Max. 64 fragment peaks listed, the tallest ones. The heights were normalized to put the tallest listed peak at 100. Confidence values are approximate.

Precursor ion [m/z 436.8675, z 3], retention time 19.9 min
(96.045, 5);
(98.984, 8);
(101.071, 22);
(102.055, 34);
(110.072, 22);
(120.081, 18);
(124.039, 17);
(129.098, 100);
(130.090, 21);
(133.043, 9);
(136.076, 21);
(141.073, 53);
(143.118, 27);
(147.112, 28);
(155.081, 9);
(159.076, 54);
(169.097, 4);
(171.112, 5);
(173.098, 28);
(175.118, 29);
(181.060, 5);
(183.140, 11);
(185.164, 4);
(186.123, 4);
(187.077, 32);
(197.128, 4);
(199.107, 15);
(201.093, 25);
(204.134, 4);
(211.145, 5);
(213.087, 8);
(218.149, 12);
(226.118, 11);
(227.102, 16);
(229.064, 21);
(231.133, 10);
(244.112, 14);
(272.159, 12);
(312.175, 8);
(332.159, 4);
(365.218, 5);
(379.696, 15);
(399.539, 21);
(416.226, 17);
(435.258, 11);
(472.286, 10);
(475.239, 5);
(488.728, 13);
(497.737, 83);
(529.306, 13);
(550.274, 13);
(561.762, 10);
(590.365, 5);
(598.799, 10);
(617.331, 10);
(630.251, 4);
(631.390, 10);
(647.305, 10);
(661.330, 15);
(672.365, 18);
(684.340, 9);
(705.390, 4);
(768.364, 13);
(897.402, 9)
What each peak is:
y8^2: 497.74
a2: 159.08
Imm-E: 102.06
y1: 147.11
Imm-F: 120.08
y8-18^2: 488.73
y6: 768.36
y2: 218.15
internal GAP: 226.12
y10^2: 561.76
Imm-C(cam): 133.04
y7: 897.40
y3: 365.22
internal PEC(cam)DK: 630.25
Proposed peptide: GEGAPEC(cam)DKFAK
ID confidence: confident
PTMs: carbamidomethylation on C7
Elemental formula: C55H85N15O20S
Calculated monoisotopic mass: 1307.5816 Da
Error: -0.7 ppm
Explained intensity: 28%
Neutral mass: 1307.581 Da
Order not shown by the fragments: G1-E2, G3-A4, C7-K9

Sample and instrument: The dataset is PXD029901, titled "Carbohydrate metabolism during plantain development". organism=Musa AAB Group. The sample: material: fruit pulp; extract: phenol extraction, ammonium acetate precipitation, tryptic digest. Digestion of the proteins employed trypsin. The mass spectrometer was Q Exactive.